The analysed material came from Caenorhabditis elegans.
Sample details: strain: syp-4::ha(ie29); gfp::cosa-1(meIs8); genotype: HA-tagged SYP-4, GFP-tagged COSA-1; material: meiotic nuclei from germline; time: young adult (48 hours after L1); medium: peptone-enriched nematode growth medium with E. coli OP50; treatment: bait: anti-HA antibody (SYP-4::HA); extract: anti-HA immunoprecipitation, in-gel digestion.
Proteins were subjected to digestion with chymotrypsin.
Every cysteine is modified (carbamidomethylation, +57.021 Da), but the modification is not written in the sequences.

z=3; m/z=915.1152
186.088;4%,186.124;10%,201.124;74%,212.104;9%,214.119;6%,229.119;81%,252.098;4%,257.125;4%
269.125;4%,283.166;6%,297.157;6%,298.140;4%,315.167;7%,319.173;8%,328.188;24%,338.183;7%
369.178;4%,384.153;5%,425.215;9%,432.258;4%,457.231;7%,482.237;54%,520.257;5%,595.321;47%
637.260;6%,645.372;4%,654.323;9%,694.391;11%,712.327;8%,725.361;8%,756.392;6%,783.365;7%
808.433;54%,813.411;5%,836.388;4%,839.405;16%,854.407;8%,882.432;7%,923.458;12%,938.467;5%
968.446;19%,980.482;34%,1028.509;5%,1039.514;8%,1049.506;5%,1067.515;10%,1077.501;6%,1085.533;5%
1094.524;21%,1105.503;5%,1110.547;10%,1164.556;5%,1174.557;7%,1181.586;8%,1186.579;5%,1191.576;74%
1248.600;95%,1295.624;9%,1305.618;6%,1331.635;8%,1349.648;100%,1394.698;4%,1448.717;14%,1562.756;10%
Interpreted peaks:
y13 1349.65
y12 1248.60
b2 229.12
a2 201.12
y11 1191.58
y7 808.43
y4 482.24
y5 595.32
y9 980.48
b3 328.19
y10 1094.52
y14 1448.72
y8 923.46
y6 694.39
y15 1562.76
b11 1110.55
internal-GK 186.12
y3 425.22
b13 1295.62
internal-PN 212.10
b10 1039.51
y13-H2O 1331.64
b12 1181.59
b4 457.23
b18++ 882.43
y11-NH3 1174.56
y2 338.18
internal-EGK 315.17
internal-NV 214.12
internal-EGK-H2O 297.16
b7 756.39
y10-NH3 1077.50
b10++ 520.26
b8 813.41
b12-NH3 1164.56
internal-PNGD 384.15
internal-AN 186.09
b14 1394.70
internal-PEA 298.14
internal-NGP 269.13
internal-PEAA 369.18
internal-AAN 257.13
Matches:
  DLVEGKNGPEAANVTGPNGDNVIGSRY (almost certain)
Modifications: none | Error: +1.0 ppm | Cleavages seen: 21 of 26 | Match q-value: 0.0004 | Protein match: CSD domain-containing protein (cey-2, P91306) | Protein's organism: Caenorhabditis elegans | Observed mass: 2742.324 Da | Stretches of unproven order: D1-L2, G5-N7, P9-E10, R26-Y27